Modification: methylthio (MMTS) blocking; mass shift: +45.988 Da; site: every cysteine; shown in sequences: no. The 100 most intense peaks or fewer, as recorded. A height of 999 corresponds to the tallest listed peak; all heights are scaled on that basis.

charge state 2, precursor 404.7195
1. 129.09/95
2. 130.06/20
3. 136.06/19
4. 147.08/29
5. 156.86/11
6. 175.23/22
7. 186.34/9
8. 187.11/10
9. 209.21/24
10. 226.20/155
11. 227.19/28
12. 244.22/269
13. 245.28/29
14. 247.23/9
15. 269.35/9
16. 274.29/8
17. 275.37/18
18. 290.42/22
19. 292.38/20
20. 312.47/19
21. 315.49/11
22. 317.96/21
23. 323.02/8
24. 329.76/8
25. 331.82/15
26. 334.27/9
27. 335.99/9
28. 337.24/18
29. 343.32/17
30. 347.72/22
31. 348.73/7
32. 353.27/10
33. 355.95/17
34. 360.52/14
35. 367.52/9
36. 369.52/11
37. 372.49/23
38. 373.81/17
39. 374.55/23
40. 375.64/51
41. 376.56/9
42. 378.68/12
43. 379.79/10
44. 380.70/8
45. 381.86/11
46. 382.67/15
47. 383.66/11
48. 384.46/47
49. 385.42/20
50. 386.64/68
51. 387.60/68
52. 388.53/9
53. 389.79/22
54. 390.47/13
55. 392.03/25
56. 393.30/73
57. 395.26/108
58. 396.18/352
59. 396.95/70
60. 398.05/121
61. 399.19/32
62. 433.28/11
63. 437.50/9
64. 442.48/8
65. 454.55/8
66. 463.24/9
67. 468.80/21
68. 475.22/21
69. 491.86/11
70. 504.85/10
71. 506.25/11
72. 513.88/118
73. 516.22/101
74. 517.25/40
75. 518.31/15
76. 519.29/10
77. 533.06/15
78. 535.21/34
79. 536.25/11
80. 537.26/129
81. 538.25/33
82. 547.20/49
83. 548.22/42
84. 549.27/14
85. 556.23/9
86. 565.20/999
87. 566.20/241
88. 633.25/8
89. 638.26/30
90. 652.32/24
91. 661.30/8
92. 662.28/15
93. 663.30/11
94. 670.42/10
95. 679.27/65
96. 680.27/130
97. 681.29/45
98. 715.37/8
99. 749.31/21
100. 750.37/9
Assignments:
147.08	y1 +K
565.20	y5
652.32	y6 +S
537.26	a5
129.09	a1 or y1-H2O
226.20	b2-H2O or y2-H2O
244.22	y2 or b2
396.18	parent-H2O^2
566.20	y5 isotope
Best candidate: RSASYPK (prob. 90%)
Calculated mass: 807.4239 Da
Explained intensity: 50%
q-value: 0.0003
From protein: RRM domain-containing protein (BEMITA_LOCUS4505, A0A9P0A6Z4)
Position in protein: 98-104
Precursor neutral mass: 807.424 Da
Order not shown by the fragments: A3-P6

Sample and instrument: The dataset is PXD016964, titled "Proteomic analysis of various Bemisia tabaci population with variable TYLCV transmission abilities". Species of origin: Bemisia tabaci. Sample details: material: whole adult insects; medium: cotton seedlings. Digested with trypsin. Data acquired on LTQ Orbitrap Velos. Expect fragment mass errors of up to 0.5 m/z.